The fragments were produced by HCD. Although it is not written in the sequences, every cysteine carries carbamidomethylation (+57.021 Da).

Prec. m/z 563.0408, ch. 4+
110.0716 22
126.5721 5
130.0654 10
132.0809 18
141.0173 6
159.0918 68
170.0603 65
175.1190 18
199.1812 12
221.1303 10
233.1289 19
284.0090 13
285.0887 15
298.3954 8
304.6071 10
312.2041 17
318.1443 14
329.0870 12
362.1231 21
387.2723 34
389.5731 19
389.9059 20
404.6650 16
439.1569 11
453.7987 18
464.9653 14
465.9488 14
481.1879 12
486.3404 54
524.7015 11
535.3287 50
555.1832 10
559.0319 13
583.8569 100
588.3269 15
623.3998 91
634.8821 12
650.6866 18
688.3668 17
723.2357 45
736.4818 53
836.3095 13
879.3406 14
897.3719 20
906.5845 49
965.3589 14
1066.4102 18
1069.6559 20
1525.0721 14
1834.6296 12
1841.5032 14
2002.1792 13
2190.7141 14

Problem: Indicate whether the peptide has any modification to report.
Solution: No.

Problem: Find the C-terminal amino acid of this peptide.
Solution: Arginine, written R.

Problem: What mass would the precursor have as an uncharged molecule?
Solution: 2248.134 Da, where the mass equals 4 times (m/z − 1.00728).

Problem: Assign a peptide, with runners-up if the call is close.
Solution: WDGEHDIETPYGLLHVVIR, probability 99%

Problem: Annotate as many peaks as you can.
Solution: 110.0716: immonium H | 159.0918: immonium W | 175.1190: y(1) | 312.2041: y(5)++ | 318.1443: internal PYG | 387.2723: y(3) | 389.5731: y(10)+++ | 389.9059: y(10)+++ 13C | 439.1569: internal DGEH | 453.7987: y(8)++ | 486.3404: y(4) | 535.3287: y(9)++ | 583.8569: y(10)++ | 623.3998: y(5) | 736.4818: y(6) | 906.5845: y(8) | 1069.6559: y(9)